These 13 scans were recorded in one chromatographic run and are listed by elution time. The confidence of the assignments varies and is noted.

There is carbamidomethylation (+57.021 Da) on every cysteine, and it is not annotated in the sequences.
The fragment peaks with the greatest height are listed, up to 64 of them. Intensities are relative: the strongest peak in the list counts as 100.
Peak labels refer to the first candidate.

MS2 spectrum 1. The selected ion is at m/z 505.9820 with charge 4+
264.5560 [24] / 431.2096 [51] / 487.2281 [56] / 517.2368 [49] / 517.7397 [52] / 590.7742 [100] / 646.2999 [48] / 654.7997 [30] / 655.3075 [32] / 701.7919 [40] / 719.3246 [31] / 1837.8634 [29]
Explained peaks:
y8(2+) 431.2096
y10(2+) 517.2368
y11(2+) 590.7742
y12(2+) 654.7997
y13(2+) 719.3246
b5 487.2281
y10(2+) iso1 517.7397
y12(2+) iso1 655.3075
Call: ARSDGPEQFGDSGSSDRPR - 90%
Elemental formula: C80H125N29O33; Calculated monoisotopic mass: 2019.8995 Da; Backbone bonds with an ion: 6 of 18; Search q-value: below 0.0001; Precursor neutral mass: 2019.899 Da

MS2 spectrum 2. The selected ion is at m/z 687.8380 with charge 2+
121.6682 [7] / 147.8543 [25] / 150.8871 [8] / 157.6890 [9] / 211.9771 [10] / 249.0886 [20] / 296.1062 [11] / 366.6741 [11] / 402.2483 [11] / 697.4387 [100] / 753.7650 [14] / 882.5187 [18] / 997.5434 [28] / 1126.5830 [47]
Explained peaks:
y4 402.2483
y7 697.4387
y9 882.5187
y10 997.5434
y11 1126.5830
b2 249.0886
Call: TM[Oxidation]EDGQPVVAGVR - 90%
Elemental formula: C56H95N17O21S; Calculated monoisotopic mass: 1373.6609 Da; Backbone bonds with an ion: 5 of 12; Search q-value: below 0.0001; Precursor neutral mass: 1373.661 Da

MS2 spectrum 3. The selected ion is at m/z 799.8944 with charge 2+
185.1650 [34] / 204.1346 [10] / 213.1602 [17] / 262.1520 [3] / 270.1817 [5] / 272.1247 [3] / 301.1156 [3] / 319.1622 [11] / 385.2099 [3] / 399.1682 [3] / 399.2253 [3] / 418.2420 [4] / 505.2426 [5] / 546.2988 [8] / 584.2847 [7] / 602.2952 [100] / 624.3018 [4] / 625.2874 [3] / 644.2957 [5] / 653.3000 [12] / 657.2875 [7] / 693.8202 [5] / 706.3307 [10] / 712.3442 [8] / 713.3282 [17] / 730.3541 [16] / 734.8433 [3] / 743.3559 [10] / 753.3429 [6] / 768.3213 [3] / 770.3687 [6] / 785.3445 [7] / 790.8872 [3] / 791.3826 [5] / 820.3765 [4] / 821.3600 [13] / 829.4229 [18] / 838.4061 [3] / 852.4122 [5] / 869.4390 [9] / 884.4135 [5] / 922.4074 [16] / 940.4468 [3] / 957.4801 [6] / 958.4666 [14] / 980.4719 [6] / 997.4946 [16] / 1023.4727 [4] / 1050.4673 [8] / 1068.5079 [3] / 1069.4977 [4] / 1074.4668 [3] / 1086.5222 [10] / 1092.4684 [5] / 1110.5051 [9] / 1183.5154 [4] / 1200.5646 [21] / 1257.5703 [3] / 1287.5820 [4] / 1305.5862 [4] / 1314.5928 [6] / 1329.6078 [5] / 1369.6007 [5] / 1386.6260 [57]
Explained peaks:
y2 204.1346
y3 319.1622
y4 505.2426
y5 602.2952
y6 730.3541
y7 829.4229
y8 957.4801
y9 1086.5222
y10 1200.5646
y11 1329.6078
y12 1386.6260
y12(2+) 693.8202
y13(2+) 743.3559
b2 213.1602
b3 270.1817
b4 399.2253
b7 770.3687
b8 869.4390
b9 997.4946
y5-18 584.2847
y6-18 712.3442
y6-17 713.3282
y8-17 940.4468
y9-18 1068.5079
y9-17 1069.4977
y12-17 1369.6007
y13-17(2+) 734.8433
b6-18 624.3018
b6-17 625.2874
b7-17 753.3429
b8-17 852.4122
b9-17 980.4719
a2 185.1650
parent-18(2+) 790.8872
parent-17(2+) 791.3826
int. GEN 301.1156
int. PWD 399.1682
Call: IVGENQ[Deamidated]QVQPWDGK - 55% / IVGENQQ[Deamidated]VQPWDGK - 45%
Same sequence; the site is what is uncertain.
Precursor neutral mass: 1597.774 Da

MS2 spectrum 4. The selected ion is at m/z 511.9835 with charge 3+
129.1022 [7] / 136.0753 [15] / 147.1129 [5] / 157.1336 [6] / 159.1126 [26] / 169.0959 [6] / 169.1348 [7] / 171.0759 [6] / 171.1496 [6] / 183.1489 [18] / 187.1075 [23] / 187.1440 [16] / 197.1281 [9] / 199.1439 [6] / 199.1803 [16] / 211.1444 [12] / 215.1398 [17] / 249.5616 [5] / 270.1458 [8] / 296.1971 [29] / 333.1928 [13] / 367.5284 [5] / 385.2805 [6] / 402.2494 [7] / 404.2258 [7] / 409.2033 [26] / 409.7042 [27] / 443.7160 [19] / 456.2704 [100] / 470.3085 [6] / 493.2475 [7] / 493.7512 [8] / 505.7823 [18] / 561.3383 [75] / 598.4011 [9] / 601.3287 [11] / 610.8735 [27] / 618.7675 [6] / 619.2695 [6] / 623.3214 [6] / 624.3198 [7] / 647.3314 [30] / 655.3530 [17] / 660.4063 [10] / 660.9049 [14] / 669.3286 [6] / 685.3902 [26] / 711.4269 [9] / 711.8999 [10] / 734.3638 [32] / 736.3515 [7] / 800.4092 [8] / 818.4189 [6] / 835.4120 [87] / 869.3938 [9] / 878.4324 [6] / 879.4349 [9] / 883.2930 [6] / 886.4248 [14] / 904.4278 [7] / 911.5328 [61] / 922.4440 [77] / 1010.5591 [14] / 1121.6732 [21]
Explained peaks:
y4 470.3085
y5 598.4011
y8 911.5328
y8(2+) 456.2704
y10 1121.6732
y10(2+) 561.3383
y11(2+) 610.8735
y12(2+) 660.4063
b2 215.1398
b2-18 197.1281
b3-18 296.1971
a2 187.1440
y12(2+) iso1 660.9049
Call: LTVVPIPTN[Deamidated]KPVVR - 85%
Elemental formula: C71H124N18O19; Calculated monoisotopic mass: 1532.9290 Da; Backbone bonds with an ion: 6 of 13; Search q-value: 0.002; Precursor neutral mass: 1532.929 Da

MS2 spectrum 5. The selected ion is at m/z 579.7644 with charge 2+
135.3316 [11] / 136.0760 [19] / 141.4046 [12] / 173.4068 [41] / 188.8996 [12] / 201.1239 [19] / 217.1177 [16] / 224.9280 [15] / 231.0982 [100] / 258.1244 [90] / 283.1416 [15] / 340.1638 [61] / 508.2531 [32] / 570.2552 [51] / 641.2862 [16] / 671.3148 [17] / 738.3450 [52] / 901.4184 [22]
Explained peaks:
y2 231.0982
y5 570.2552
y6 641.2862
y7 738.3450
y8 901.4184
b2 258.1244
int. APN 283.1416
int. PNQ 340.1638
int. PAPNQ 508.2531
immonium Y 136.0760
Call: AWYPAPNQPD - 99%
Elemental formula: C54H71N13O16; Calculated monoisotopic mass: 1157.5142 Da; Backbone bonds with an ion: 5 of 9; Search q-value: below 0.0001; Precursor neutral mass: 1157.514 Da

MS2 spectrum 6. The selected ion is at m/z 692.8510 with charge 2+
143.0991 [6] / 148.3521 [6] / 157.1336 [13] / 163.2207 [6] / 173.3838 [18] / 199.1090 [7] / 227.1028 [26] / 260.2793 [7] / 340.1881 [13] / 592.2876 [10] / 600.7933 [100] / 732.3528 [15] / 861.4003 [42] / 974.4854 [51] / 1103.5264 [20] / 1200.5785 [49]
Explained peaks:
y6 732.3528
y7 861.4003
y8 974.4854
y9 1103.5264
y10 1200.5785
y10(2+) 600.7933
a2 157.1336
int. PE-28 199.1090
int. PE 227.1028
int. IPE 340.1881
Call: AIPEIEEELADR - 90%
Elemental formula: C59H97N15O23; Calculated monoisotopic mass: 1383.6882 Da; Backbone bonds with an ion: 5 of 11; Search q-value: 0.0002; Precursor neutral mass: 1383.687 Da

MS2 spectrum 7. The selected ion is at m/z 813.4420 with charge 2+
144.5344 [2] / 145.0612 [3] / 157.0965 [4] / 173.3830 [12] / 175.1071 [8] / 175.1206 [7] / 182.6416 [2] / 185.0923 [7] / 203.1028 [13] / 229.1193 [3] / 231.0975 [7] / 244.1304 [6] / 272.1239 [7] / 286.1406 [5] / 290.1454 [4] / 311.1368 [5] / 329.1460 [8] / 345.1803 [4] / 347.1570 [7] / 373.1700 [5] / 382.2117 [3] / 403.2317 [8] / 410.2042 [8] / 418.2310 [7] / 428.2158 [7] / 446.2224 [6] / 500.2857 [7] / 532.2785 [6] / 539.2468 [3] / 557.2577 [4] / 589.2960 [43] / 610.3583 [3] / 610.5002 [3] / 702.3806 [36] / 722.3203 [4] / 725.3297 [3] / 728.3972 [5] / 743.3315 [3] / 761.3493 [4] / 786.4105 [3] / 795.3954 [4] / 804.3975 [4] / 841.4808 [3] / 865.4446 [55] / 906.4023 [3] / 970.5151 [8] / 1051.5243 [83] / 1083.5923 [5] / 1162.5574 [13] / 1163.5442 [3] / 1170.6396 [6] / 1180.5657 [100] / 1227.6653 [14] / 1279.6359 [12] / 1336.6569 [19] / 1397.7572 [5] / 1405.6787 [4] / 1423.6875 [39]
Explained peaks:
y3 403.2317
y4 500.2857
y6 728.3972
y7 841.4808
y8 970.5151
y10 1170.6396
y11 1227.6653
y13 1397.7572
b2 229.1193
b3 286.1406
Call: VEGIGSIEIEVPRVE - 90%
Elemental formula: C71H120N18O25; Calculated monoisotopic mass: 1624.8672 Da; Backbone bonds with an ion: 9 of 14; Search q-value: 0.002; Precursor neutral mass: 1624.869 Da

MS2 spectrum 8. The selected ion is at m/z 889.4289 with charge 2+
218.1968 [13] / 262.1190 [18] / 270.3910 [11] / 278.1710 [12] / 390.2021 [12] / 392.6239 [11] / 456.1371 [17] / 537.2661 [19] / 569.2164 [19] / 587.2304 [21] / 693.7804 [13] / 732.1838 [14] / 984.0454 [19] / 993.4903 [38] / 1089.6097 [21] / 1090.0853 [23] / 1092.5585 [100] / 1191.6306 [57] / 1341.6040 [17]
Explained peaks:
y4 390.2021
y5 537.2661
y9 993.4903
y10 1092.5585
y11 1191.6306
b6 587.2304
b5-18 456.1371
b6-18 569.2164
int. FGG 262.1190
Call: EDDGGLVVEN[Deamidated]LVFGGEK - 85%
Elemental formula: C77H120N18O30; Calculated monoisotopic mass: 1776.8418 Da; Backbone bonds with an ion: 5 of 16; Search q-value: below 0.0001; Precursor neutral mass: 1776.843 Da

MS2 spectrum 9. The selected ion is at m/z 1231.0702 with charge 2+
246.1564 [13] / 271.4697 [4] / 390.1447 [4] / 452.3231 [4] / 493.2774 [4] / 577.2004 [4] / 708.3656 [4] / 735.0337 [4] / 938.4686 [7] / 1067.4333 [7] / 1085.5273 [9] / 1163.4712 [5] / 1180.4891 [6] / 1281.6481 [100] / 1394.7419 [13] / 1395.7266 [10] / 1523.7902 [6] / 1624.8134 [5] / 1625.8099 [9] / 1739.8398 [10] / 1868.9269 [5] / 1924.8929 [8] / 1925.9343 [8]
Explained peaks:
y2 246.1564
y6 708.3656
y8 938.4686
y9 1085.5273
y11 1281.6481
y12 1394.7419
y13 1523.7902
y14 1624.8134
y15 1739.8398
y17 1924.8929
b4 390.1447
b11 1180.4891
b6-17 577.2004
b11-17 1163.4712
y14 iso1 1625.8099
Call: SMGNFGQN[Deamidated]TEIPVFTEALYDAR - 80% / SMGNFGQ[Deamidated]NTEIPVFTEALYDAR - 15%
Same sequence; the site is what is uncertain.
Precursor neutral mass: 2460.126 Da

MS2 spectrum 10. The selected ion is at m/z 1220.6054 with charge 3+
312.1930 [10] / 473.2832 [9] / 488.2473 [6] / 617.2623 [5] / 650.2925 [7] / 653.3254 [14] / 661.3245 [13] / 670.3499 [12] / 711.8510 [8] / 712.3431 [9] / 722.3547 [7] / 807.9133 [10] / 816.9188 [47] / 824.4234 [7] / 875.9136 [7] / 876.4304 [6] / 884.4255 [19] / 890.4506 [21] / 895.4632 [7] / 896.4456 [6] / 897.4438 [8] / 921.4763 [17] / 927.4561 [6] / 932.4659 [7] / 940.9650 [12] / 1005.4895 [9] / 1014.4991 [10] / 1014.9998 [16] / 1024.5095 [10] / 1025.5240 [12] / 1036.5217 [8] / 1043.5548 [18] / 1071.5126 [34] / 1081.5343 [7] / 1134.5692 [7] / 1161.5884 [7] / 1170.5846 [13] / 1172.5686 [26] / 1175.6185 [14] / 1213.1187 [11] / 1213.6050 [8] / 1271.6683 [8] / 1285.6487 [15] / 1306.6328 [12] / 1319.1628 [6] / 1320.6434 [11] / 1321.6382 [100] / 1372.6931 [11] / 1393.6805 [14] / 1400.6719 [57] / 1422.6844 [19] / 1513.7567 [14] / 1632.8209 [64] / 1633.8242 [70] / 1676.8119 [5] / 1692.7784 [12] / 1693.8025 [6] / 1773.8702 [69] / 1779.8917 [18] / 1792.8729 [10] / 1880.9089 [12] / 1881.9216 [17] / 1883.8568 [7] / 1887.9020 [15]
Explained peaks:
y4 473.2832
y8 921.4763
y9 1036.5217
y12 1321.6382
y12(2+) 661.3245
y13 1422.6844
y13(2+) 711.8510
y15 1632.8209
y15(2+) 816.9188
y16 1779.8917
y16(2+) 890.4506
y22(2+) 1213.1187
b8 824.4234
b9 895.4632
b10 1024.5095
b11 1081.5343
b14 1306.6328
b15 1393.6805
b18(2+) 884.4255
b19 1880.9089
b19(2+) 940.9650
b20(2+) 1014.4991
y6-17 670.3499
y15-18(2+) 807.9133
b18-17(2+) 875.9136
b19-17(2+) 932.4659
b20-18(2+) 1005.4895
b23-17(2+) 1161.5884
int. PLT 312.1930
int. PNYI 488.2473
b20(2+) iso1 1014.9998
y15 iso1 1633.8242
b19 iso1 1881.9216
Call: VKGGTAYFAEGPGASPNYIFPLTPSTN[Deamidated]FSVDNLAR - 90%
Elemental formula: C167H247N41O52; Calculated monoisotopic mass: 3658.7944 Da; Backbone bonds with an ion: 15 of 34; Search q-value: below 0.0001; Precursor neutral mass: 3658.794 Da

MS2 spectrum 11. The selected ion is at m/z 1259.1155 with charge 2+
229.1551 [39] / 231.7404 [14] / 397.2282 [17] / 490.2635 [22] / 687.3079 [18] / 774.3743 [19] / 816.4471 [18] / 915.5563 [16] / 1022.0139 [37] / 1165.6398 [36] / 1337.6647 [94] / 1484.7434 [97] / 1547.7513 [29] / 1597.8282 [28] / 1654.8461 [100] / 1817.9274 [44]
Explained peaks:
y4 490.2635
y10 1165.6398
y12 1337.6647
y13 1484.7434
y14 1597.8282
y15 1654.8461
y16 1817.9274
y18(2+) 1022.0139
Call: SQTTGPQYGIFGDSYVNVLSLN[Deamidated]R - 80%
Precursor neutral mass: 2516.216 Da

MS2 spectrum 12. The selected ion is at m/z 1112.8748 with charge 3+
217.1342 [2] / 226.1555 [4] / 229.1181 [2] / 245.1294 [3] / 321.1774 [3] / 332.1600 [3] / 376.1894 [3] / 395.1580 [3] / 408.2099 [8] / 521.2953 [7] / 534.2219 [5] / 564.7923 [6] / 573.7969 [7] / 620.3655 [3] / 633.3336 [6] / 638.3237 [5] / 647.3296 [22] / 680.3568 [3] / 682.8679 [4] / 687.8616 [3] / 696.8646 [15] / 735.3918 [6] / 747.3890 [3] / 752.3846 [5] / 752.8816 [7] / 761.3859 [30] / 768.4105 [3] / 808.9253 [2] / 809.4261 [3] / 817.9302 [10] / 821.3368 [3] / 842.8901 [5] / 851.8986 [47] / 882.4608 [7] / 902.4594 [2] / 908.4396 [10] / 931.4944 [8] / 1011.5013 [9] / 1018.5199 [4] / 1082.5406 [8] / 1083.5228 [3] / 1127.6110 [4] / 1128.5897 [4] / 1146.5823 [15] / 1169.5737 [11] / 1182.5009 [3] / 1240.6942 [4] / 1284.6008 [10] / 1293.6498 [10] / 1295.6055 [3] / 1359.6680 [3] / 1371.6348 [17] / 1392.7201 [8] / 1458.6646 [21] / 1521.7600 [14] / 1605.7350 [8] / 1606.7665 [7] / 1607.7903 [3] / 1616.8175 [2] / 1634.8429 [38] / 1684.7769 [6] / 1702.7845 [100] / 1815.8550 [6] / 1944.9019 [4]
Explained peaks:
y3 321.1774
y4 408.2099
y5 521.2953
y6 620.3655
y7 735.3918
y8 882.4608
y9 1011.5013
y10 1082.5406
y11 1169.5737
y12 1284.6008
y13 1371.6348
y14 1458.6646
y15 1605.7350
y16 1702.7845
y16(2+) 851.8986
y17(2+) 908.4396
y18 1944.9019
b4 395.1580
b9 931.4944
b10 1018.5199
b11 1146.5823
b11(2+) 573.7969
b12 1293.6498
b12(2+) 647.3296
b13 1392.7201
b13(2+) 696.8646
b14 1521.7600
b14(2+) 761.3859
b15 1634.8429
b15(2+) 817.9302
y16-18 1684.7769
y16-18(2+) 842.8901
b11-18(2+) 564.7923
b12-18(2+) 638.3237
b13-18(2+) 687.8616
b14-18(2+) 752.3846
b15-18(2+) 808.9253
int. PF-28 217.1342
int. PK 226.1555
int. VE 229.1181
int. PF 245.1294
int. PFS 332.1600
int. FVE 376.1894
int. PFSSD 534.2219
b14-18(2+) iso1 752.8816
b15-18(2+) iso1 809.4261
Call: YSGSPKPTLSQFVELPFSSDSAEFN[Deamidated]VLSSSK - 99%
Elemental formula: C150H226N34O52; Calculated monoisotopic mass: 3335.6085 Da; Backbone bonds with an ion: 21 of 30; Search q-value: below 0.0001; Precursor neutral mass: 3335.603 Da

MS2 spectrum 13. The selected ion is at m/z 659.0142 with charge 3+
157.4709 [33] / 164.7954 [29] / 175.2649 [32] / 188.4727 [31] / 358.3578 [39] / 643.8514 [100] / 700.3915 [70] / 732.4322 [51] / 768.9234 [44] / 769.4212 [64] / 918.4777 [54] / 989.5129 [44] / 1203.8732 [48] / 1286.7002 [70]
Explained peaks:
y7 732.4322
y9 918.4777
y10 989.5129
y13 1286.7002
y13(2+) 643.8514
y14(2+) 700.3915
y15(2+) 768.9234
y15(2+) iso1 769.4212
Call: GYAFHLPTVADAGKIEASK - 90%
Elemental formula: C90H139N23O27; Calculated monoisotopic mass: 1974.0211 Da; Backbone bonds with an ion: 6 of 18; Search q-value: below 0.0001; Precursor neutral mass: 1974.021 Da

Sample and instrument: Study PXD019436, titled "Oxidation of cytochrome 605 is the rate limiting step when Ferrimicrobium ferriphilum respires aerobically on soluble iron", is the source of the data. Taxonomy: Ferrimicrobium acidiphilum DSM 19497. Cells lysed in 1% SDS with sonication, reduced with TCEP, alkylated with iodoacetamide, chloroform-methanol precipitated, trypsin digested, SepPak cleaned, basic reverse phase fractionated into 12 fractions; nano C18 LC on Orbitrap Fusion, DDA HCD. Sample conditions: strain: DSM 19497; material: cells. Protease: trypsin. The measurements used Orbitrap Fusion as the mass spectrometer and HCD for fragmentation.